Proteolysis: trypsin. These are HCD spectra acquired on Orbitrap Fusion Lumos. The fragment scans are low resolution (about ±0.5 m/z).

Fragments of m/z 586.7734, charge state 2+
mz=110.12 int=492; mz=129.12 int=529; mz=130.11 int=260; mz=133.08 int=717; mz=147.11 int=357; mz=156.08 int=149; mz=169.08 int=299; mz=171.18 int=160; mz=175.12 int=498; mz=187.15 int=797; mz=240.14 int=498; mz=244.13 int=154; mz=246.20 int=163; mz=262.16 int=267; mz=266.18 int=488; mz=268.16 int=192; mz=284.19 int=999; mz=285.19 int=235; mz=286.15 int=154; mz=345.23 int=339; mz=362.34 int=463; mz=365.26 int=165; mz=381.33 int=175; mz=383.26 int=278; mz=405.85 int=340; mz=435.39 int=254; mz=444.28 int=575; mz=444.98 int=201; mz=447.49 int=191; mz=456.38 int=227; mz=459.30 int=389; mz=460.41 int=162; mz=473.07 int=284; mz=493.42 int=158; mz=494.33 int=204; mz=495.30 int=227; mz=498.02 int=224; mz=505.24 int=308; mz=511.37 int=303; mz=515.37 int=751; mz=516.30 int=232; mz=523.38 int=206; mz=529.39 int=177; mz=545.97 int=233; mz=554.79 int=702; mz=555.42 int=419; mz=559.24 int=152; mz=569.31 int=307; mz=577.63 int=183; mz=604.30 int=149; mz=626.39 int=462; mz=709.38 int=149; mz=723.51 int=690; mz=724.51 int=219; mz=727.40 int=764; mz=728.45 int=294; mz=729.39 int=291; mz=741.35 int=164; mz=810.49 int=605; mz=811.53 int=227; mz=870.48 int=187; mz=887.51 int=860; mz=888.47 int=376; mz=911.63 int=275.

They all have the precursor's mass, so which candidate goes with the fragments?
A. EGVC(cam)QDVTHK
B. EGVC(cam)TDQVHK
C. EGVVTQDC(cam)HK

Answer: B

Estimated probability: 99%
Ion assignments:
m/z 110.12: H immonium
m/z 129.12: y1-H2O
m/z 147.11: y1
m/z 169.08: b2-H2O
m/z 187.15: b2
m/z 266.18: y2-H2O
m/z 268.16: b3-H2O
m/z 284.19: y2
m/z 286.15: b3
m/z 365.26: y3-H2O
m/z 383.26: y3
m/z 444.28: y7(2+)
m/z 493.42: y4-H2O
m/z 494.33: y4-NH3
m/z 511.37: y4
m/z 626.39: y5
m/z 709.38: y6-H2O
m/z 727.40: y6
m/z 728.45: y6 isotope
m/z 887.51: y7
m/z 888.47: y7 isotope